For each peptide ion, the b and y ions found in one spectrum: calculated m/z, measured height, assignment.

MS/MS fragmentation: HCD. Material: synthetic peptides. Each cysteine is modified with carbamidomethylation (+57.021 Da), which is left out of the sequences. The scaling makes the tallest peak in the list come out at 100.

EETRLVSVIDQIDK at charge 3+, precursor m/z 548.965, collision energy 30
147.113 10 y1
259.092 4 b2
262.140 16 y2
309.658 2 y5(2+)
315.166 3 b5(2+)
364.701 1 b6(2+)
366.200 10 y6(2+)
375.224 13 y3
408.217 4 b7(2+)
503.282 18 y4
516.241 5 b4
618.309 84 y5
629.325 10 b5
643.377 1 y11(2+)
693.901 26 y12(2+)
728.394 12 b6
731.393 100 y6
758.422 5 y13(2+)
815.426 22 b7
830.462 20 y7
914.494 19 b8
917.494 63 y8

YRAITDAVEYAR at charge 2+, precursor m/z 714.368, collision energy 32
175.119 43 y1
320.172 29 b2
409.219 29 y3
708.367 100 y6
720.367 86 b6
924.442 43 y8
1019.516 43 b9
1037.526 14 y9
1108.563 43 y10

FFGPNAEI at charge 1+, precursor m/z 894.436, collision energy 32
132.102 4 y1
261.145 11 y2
295.144 38 b2
352.166 31 b3
543.277 100 y5
563.261 21 b5
600.299 58 y6
634.298 49 b6
747.367 13 y7
763.341 21 b7

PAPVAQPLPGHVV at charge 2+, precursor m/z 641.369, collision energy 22
169.097 9 b2
217.155 2 y2
266.150 1 b3
365.218 7 b4
436.255 8 b5
508.288 20 y5
533.296 14 b11(2+)
557.324 100 y11(2+)
564.314 22 b6
582.830 28 b12(2+)
592.843 6 y12(2+)
718.425 21 y7
774.451 9 b8
846.483 3 y8
917.520 5 y9
1113.641 6 y11

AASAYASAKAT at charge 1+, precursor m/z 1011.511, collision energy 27
230.114 3 b3
301.151 10 b4
319.198 21 y3
390.235 14 y4
464.214 23 b5
477.267 25 y5
535.251 22 b6
548.304 18 y6
622.283 19 b7
693.320 25 b8
711.367 9 y7
782.404 4 y8
821.415 21 b9
869.436 6 y9
892.452 100 b10